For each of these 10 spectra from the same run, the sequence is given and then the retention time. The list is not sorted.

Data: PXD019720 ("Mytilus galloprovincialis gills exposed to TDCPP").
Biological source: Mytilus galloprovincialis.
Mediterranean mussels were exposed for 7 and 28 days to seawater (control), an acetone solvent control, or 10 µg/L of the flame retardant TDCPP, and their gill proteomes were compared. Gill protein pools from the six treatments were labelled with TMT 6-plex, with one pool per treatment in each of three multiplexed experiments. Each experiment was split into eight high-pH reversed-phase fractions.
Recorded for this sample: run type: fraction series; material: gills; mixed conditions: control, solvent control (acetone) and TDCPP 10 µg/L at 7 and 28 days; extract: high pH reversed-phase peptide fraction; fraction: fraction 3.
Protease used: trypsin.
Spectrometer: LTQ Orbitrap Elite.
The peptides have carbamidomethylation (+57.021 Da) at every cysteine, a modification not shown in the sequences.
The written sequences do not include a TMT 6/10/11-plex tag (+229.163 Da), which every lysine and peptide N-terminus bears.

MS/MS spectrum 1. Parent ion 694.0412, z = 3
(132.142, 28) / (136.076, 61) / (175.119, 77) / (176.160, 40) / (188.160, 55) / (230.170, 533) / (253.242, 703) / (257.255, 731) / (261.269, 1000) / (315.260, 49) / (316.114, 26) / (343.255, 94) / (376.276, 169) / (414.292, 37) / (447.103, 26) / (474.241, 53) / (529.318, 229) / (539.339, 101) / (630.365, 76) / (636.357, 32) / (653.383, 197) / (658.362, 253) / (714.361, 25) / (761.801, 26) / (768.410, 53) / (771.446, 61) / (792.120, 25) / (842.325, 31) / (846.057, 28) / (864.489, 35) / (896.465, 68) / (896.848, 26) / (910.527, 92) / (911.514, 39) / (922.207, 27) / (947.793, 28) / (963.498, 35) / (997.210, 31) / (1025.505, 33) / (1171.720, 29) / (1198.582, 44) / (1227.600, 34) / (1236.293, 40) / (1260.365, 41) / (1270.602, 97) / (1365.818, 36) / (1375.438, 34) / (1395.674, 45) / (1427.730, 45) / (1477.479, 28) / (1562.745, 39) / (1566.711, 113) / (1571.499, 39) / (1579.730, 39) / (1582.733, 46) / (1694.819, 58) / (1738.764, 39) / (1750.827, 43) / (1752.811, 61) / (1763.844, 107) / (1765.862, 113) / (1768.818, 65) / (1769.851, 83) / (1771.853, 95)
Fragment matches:
  136.08 imm. Y
  230.17 tag ion
  315.26 a1
  316.11 int(ADE)
  343.26 b1
  376.28 y1
  414.29 b2
  529.32 b3
  539.34 y2
  630.37 a4
  636.36 y3-NH3
  653.38 y3
  658.36 b4
  768.41 y4
  771.45 b5
  896.47 y5
  910.53 b6-NH3
  1025.51 y6
  1427.73 b10
Hits:
1. LADELRQEQDNYK	0.99
RT (min): 108.1

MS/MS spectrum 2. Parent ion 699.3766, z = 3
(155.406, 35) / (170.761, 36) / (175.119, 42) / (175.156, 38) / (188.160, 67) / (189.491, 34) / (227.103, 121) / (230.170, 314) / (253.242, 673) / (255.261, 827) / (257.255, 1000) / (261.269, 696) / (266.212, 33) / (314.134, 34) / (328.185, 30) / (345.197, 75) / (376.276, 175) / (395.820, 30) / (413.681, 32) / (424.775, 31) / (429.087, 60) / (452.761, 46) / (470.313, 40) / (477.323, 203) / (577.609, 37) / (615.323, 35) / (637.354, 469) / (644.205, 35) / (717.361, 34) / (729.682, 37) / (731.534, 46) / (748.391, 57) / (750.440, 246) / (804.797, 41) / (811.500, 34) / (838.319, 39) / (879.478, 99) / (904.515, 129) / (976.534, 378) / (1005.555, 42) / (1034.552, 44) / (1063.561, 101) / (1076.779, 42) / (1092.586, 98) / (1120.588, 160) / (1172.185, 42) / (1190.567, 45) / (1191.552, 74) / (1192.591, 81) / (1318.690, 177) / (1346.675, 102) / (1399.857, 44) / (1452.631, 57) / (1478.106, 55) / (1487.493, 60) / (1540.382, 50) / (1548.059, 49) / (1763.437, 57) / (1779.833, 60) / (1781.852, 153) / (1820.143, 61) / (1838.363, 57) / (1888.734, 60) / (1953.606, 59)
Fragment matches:
  230.17 tag ion
  314.13 int(ESP)
  345.20 b1
  376.28 y1
  452.76 b4++
  477.32 y2
  637.35 y3
  750.44 y4
  879.48 y5
  904.52 b4
  976.53 y6
  1063.56 y7
  1092.59 a6
  1120.59 b6
  1318.69 a8
  1346.68 b8
Hits:
1. DKSDESPEICTK	0.99
RT (min): 76.0

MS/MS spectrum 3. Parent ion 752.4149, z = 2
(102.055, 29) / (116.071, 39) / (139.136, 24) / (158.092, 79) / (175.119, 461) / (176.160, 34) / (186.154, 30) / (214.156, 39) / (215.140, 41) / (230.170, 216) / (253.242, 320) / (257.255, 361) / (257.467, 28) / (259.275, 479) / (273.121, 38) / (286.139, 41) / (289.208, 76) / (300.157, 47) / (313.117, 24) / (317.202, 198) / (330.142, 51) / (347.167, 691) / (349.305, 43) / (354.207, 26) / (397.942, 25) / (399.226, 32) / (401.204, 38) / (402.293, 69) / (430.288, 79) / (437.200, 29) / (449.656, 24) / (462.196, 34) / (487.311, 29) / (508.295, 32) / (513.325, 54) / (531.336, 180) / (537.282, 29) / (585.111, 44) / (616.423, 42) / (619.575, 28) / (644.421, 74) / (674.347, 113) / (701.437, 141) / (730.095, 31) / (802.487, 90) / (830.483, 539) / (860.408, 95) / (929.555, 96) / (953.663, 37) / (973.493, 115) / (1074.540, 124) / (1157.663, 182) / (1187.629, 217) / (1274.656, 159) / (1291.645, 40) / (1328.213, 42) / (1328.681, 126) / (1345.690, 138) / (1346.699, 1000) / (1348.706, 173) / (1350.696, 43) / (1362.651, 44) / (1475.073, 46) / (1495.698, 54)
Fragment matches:
  102.06 imm. E
  158.09 y1-NH3
  175.12 y1
  215.14 int(LT)
  230.17 tag ion
  273.12 y2-NH3
  286.14 int(GEV)
  289.21 a1
  300.16 int(LGE)
  317.20 b1
  330.14 y3-NH3
  347.17 y3
  399.23 int(LGEV)
  401.20 int(TLGE)
  402.29 a2
  430.29 b2
  462.20 y4
  513.33 b3-H2O
  531.34 b3
  616.42 a4
  644.42 b4
  674.35 y6
  701.44 b5
  802.49 a6
  830.48 b6
  860.41 y8
  929.56 b7
  973.49 y9
  1074.54 y10
  1157.66 b9
  1187.63 y11
Hits:
1. SLTLGEVLDGDR	0.99
RT (min): 150.8

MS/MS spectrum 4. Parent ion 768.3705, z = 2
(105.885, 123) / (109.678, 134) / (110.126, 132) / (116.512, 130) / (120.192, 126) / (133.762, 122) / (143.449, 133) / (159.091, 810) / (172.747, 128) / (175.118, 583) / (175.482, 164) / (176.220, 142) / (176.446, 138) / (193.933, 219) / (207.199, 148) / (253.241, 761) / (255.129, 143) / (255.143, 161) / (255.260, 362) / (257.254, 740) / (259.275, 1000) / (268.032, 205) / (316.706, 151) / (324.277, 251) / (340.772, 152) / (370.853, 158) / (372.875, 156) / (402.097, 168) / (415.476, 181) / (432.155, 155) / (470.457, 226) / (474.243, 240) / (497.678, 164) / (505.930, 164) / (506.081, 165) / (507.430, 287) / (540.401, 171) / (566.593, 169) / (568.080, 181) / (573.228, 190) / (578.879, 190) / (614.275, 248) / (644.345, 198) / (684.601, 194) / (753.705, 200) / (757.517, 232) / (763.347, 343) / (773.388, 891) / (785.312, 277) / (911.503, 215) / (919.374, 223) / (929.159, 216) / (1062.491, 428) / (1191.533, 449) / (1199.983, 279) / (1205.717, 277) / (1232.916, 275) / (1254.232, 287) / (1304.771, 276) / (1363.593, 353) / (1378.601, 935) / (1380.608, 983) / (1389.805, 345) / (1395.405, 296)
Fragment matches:
  159.09 imm. W
  175.12 y1
  474.24 b2
  644.35 b4
  763.35 y5
  773.39 b5
  1062.49 y8
  1191.53 y9
Hits:
1. DELGEWWTDR	0.95
RT (min): 155.7

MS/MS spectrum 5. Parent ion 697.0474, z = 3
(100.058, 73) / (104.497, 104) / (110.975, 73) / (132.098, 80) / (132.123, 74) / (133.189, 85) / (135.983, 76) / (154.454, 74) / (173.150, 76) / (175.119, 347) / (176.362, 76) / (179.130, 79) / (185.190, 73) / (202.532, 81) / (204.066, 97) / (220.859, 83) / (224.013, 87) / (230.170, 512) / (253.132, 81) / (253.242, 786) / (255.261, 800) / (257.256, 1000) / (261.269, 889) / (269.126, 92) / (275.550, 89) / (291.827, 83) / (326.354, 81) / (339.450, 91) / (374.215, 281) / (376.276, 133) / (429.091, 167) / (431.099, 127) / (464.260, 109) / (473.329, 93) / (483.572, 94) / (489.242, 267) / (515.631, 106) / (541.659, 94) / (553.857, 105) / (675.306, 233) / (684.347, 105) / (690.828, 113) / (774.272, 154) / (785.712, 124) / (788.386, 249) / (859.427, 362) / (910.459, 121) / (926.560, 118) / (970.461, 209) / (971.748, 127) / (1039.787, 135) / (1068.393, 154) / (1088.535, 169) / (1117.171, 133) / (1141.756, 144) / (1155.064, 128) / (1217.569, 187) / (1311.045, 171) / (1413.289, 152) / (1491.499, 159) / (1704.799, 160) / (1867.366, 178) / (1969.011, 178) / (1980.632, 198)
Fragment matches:
  175.12 y1
  230.17 tag ion
  374.22 y3
  489.24 y4
  675.31 y6
  788.39 y7
  859.43 y8
  970.46 y9-NH3
  1088.54 y10
  1217.57 y11
Hits:
1. VKADETQAIADDAQR	0.99
RT (min): 83.1

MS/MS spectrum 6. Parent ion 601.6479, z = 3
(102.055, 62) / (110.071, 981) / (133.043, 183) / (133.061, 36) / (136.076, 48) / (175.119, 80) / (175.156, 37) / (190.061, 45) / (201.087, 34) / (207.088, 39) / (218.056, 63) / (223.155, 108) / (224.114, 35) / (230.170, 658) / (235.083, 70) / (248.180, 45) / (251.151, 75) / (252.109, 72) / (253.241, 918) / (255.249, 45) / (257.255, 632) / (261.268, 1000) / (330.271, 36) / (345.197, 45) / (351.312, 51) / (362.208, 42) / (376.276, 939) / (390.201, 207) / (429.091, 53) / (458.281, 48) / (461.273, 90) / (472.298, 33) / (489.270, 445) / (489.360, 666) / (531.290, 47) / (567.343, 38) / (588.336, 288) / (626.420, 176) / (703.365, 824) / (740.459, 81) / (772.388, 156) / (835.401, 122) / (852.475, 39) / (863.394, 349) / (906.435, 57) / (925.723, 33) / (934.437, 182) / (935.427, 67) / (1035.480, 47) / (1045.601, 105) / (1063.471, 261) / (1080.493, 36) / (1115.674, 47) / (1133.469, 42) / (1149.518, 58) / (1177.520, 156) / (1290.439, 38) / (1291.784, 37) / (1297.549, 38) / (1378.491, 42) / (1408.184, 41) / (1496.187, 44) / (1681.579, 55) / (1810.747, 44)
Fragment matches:
  102.06 imm. E
  110.07 imm. H
  133.04 imm. C(cam)
  201.09 int(AE)
  223.16 int(HI-CO)
  224.11 int(NH-CO)
  230.17 tag ion
  251.15 int(HI)
  252.11 int(NH)
  362.21 a1
  376.28 y1
  390.20 b1
  461.27 a2
  489.27 b2
  489.36 y2
  588.34 b3
  626.42 y3
  703.37 b4
  740.46 y4
  835.40 a5
  852.48 y5-NH3
  863.39 b5
  906.44 a6
  934.44 b6
  1035.48 a7
  1063.47 b7
  1149.52 a8
  1177.52 b8
  1297.55 b9-NH3
Hits:
1. CVVDCAENHIK	0.99
RT (min): 84.4

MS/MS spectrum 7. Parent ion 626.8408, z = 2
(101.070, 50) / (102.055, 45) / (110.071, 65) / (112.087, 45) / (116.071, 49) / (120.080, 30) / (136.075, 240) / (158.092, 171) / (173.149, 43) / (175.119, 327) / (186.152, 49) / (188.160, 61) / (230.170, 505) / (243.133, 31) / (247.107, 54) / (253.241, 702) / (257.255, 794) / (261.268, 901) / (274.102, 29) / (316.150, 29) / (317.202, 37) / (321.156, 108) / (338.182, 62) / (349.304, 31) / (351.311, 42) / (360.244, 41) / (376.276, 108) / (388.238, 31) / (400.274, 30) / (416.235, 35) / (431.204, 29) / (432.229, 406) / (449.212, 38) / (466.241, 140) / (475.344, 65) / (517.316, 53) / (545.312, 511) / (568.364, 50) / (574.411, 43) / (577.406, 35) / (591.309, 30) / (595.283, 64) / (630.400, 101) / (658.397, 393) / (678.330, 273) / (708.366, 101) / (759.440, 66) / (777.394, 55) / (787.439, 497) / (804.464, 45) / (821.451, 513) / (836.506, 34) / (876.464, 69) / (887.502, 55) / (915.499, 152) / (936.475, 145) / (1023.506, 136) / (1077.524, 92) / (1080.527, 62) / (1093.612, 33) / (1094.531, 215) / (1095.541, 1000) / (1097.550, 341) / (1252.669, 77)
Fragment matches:
  101.07 imm. Q
  102.06 imm. E
  112.09 imm. R-NH3
  136.08 imm. Y
  158.09 y1-NH3
  175.12 y1
  230.17 tag ion
  317.20 b1
  321.16 y2-NH3
  338.18 y2
  432.23 b2
  449.21 y3-NH3
  466.24 y3
  517.32 a3
  545.31 b3
  595.28 y4
  630.40 a4
  658.40 b4
  708.37 y5
  759.44 a5
  787.44 b5
  821.45 y6
  887.50 a6
  915.50 b6
  936.48 y7
  1252.67 parent
Hits:
1. SDLLEQYR	0.99
RT (min): 108.3

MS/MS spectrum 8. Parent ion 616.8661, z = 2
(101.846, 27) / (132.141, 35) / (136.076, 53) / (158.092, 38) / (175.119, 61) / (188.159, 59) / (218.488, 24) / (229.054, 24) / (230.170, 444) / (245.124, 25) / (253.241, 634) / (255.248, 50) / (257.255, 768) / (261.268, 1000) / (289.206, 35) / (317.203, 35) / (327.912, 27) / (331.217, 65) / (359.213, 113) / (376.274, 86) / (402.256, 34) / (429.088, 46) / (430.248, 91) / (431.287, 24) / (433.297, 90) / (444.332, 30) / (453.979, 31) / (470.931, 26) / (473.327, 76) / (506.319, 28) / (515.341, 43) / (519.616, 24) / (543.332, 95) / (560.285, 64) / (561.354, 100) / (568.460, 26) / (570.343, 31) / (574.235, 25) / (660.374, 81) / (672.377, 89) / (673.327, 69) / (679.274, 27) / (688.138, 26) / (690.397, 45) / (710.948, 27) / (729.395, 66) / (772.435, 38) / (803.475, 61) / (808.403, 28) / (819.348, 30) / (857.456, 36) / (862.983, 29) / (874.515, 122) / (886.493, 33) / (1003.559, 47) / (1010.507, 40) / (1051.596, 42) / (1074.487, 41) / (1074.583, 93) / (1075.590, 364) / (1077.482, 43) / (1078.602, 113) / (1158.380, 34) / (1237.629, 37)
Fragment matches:
  230.17 tag ion
  331.22 a1
  359.21 b1
  376.27 y1
  402.26 a2
  430.25 b2
  433.30 y2
  515.34 a3
  543.33 b3
  561.35 y4
  672.38 b4
  690.40 y5
  729.40 b5
  803.48 y6
  857.46 b7
  874.52 y7
Hits:
1. EALEGAGK	0.99
RT (min): 70.3

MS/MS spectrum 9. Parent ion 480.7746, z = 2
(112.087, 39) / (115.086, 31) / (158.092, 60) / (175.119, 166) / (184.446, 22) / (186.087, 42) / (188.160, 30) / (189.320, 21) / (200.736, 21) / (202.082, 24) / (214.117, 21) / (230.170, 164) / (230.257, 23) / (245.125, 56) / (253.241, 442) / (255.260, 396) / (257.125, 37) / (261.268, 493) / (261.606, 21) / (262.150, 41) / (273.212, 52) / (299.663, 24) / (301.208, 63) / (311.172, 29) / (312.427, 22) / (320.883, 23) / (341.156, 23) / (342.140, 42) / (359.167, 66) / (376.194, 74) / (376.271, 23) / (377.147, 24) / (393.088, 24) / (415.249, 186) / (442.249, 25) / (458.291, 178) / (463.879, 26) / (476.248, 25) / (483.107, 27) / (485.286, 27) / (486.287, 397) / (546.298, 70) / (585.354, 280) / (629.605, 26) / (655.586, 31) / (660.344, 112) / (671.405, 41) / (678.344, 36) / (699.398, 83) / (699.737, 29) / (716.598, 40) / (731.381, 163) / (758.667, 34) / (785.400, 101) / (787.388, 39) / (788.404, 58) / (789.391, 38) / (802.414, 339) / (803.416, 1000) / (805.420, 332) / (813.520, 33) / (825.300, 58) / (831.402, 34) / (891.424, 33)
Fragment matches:
  112.09 imm. R-NH3
  158.09 y1-NH3
  175.12 y1
  230.17 tag ion
  245.13 y2-NH3
  262.15 y2
  273.21 a1
  301.21 b1
  359.17 y3-NH3
  376.19 y3
  415.25 b2
  458.29 a3
  486.29 b3
  546.30 y5
  585.35 b4
  660.34 y6
  671.41 a5
  699.40 b5
Hits:
1. ANAVNSR	0.99
RT (min): 21.1

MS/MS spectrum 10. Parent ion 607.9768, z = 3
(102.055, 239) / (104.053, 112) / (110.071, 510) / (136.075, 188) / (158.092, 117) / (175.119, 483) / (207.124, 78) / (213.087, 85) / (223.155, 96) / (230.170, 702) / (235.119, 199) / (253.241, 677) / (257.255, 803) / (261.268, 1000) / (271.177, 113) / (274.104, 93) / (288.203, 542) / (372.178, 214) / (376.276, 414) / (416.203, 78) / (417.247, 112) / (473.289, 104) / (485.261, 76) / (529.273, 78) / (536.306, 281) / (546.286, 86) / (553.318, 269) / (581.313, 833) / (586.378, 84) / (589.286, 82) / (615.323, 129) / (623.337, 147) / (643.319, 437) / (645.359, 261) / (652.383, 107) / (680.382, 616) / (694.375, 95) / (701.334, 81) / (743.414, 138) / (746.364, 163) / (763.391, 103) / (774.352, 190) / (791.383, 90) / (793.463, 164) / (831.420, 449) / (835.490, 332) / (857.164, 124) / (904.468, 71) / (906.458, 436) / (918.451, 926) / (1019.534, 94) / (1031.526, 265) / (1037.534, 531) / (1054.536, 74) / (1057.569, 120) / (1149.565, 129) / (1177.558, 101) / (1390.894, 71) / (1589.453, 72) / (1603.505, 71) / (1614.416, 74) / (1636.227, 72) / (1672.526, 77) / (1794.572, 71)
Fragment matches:
  102.06 imm. E
  104.05 imm. M
  158.09 y1-NH3
  175.12 y1
  230.17 tag ion
  271.18 y2-NH3
  274.10 int(SGE)
  288.20 y2
  372.18 int(EEL)
  417.25 y3
  529.27 b2-NH3
  546.29 y4
  589.29 b8++
  643.32 b3-NH3
  645.36 y5
  763.39 a4
  774.35 b4-NH3
  791.38 b4
  831.42 y7
  904.47 b5
  918.45 y8
  1031.53 y9
  1149.57 a8
  1177.56 b8
Hits:
1. RCNMLSGEVEELR	0.99
RT (min): 95.5